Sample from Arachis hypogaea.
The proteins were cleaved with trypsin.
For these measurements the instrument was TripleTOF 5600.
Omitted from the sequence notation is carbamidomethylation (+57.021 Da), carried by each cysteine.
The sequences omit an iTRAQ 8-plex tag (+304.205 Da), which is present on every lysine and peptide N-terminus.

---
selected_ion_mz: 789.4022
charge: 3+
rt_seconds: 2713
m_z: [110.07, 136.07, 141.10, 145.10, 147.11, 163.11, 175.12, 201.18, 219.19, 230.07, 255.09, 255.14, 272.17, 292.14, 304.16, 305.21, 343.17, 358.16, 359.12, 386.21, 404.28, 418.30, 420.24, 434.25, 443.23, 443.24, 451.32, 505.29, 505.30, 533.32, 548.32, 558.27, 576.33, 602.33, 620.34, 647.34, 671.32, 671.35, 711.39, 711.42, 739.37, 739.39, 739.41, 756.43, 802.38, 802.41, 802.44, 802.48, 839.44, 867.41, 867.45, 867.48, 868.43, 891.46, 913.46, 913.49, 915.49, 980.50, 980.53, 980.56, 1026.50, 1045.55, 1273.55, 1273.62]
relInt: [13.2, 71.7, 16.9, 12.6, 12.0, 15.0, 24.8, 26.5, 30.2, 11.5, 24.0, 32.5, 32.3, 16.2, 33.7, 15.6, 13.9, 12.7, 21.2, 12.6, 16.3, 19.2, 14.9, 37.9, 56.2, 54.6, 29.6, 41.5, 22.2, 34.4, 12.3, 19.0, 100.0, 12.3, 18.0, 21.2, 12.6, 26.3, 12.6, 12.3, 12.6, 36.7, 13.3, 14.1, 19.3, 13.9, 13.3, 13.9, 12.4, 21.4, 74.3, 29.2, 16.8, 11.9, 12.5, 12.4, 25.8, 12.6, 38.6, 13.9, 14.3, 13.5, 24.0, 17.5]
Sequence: EAAYQIINDELMLDGNPR - 99%
PTMs: only the fixed ones | Elemental formula: C95[13C]7H164N27[15N]O34S | Calculated mass: 2365.1891 Da | Mass error: -1.8 ppm | Share of listed intensity explained: 47% | Bond coverage: 14 of 17 | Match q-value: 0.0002
Ions assigned:
Y immonium	136.07
y1	175.12
int. ND	230.07
y2	272.17
cleaved tag	305.21
int. DEL	358.16
int. NDE	359.12
y3	386.21
b1	434.25
y4	443.24
b2	505.29
y5	558.27
b3	576.33
y6	671.35
a4	711.39
b4	739.39
y7	802.38
b5	867.45
y8	915.49
b6	980.53
y9-H2O	1026.50